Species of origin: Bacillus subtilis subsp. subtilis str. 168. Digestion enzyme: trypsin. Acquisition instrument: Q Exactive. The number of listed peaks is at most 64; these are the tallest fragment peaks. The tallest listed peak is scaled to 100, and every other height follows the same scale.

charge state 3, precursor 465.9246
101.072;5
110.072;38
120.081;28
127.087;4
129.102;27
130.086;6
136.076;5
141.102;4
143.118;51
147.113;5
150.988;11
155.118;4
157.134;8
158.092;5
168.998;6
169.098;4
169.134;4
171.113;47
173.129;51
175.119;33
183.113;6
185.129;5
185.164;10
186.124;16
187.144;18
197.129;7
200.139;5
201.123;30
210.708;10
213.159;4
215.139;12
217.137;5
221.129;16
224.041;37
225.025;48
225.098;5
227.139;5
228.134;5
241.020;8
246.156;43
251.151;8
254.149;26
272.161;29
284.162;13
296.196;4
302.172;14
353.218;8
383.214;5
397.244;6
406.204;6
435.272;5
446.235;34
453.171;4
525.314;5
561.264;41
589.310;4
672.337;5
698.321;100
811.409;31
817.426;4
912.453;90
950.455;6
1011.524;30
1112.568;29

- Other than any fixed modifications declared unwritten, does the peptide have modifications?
  The answer is no.

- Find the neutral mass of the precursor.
  1394.752 Da [(m/z − 1.00728) × 3].

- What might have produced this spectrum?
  {"IGITVTIHDAEAR": "99%"}

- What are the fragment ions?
  immonium H (110.072), a2 (143.118), y1-17 (158.092), b2 (171.113), int TV-28 (173.129), y1 (175.119), int TV-18 (183.113), int IT-28 (187.144), int IT-18 (197.129), int TV (201.123), int IT (215.139), y2 (246.156), int IH (251.151), int GIT-18 (254.149), int GIT (272.161), int TVT-18 (284.162), int TVT (302.172), y7^2 (406.204), y4 (446.235), int HDAE (453.171), y5 (561.264), y6 (698.321), y7 (811.409), y8 (912.453), y9 (1011.524), y10 (1112.568)